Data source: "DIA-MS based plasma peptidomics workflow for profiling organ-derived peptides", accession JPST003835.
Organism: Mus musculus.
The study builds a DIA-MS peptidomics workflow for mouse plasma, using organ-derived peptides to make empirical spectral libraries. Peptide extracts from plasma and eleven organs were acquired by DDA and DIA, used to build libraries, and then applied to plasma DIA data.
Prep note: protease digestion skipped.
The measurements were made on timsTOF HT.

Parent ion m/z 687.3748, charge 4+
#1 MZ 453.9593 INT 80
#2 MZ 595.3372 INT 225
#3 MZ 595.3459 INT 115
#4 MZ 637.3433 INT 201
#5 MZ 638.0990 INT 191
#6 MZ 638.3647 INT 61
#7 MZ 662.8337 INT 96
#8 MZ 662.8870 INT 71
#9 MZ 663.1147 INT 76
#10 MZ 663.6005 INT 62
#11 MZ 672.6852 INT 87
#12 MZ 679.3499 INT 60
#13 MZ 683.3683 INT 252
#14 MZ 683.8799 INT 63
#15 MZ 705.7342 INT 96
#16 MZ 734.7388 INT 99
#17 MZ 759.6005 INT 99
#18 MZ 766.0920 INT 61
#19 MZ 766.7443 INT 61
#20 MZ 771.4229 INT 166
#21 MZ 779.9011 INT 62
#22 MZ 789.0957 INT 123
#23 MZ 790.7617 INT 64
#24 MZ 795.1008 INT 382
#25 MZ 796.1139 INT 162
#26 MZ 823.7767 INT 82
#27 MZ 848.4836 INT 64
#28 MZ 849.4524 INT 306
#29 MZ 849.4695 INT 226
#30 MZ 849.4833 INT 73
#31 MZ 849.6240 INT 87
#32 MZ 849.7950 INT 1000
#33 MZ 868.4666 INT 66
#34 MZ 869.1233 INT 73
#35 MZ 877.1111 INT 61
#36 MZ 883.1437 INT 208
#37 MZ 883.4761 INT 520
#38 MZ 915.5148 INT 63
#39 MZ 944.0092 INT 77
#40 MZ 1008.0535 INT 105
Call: VTYAAQVHLKSPFDPDNKRVKGIY [tentative, 60%]; else another sequence or form [tentative, 40%]
Precursor neutral mass: 2745.470 Da
Peak annotations: y23 3+ isotope 883.48; y21 3+ 795.10; y22 3+ 849.45; y10 2+ 595.34; y23 3+ 883.14; y22 4+ 637.34; y20 3+ 771.42